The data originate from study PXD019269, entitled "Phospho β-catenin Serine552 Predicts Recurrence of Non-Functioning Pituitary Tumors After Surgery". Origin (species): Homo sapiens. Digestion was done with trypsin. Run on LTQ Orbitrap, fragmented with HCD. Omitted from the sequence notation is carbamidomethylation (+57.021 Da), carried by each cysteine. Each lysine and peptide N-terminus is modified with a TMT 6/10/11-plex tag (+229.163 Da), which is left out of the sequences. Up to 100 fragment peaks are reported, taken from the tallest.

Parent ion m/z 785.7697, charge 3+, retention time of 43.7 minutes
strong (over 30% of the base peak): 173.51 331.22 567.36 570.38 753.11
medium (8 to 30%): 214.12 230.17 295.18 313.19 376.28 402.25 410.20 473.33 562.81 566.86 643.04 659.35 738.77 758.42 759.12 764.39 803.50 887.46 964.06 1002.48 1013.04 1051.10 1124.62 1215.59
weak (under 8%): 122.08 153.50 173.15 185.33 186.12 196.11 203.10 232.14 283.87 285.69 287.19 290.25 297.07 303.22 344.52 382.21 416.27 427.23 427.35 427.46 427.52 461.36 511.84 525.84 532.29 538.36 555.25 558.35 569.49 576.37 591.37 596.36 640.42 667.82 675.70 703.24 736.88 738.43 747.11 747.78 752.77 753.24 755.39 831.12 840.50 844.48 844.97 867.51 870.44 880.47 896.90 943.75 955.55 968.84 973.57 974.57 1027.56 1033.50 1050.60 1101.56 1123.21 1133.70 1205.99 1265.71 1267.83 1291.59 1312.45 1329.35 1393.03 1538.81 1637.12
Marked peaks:
y1 376.28
y2 473.33
y3 570.38
y3^2 285.69
y8 1027.56
y9 1124.62
y9^2 562.81
y12^2 880.47
y15^2 1013.04
y15^3 675.70
b1 331.22
b4 596.36
b6^2 525.84
y5-H2O 738.43
y15-H3PO4^2 964.06
b7-H3PO4 1133.70
b7-H3PO4^2 567.36
b13-H3PO4^2 844.48
a1 303.22
parent-H3PO4^3 753.11
internal-PPSSGE 555.25
whole tag 230.17
b13-H3PO4^2+i 844.97
Plausible peptides:
1. TPPAPKT(ph)PPSSGEPPK 0.99
Chemical formula: C95[13C]12H175N21[15N]3O32P; Theoretical neutral mass: 2354.2855 Da; Explained intensity: 44%; From protein: Microtubule-associated protein tau (MAPT, P10636); Position in protein: 492-507; Taxon: Homo sapiens; Neutral mass: 2354.287 Da; Order taken from the database: P2-A4, P5-K6, P9-E13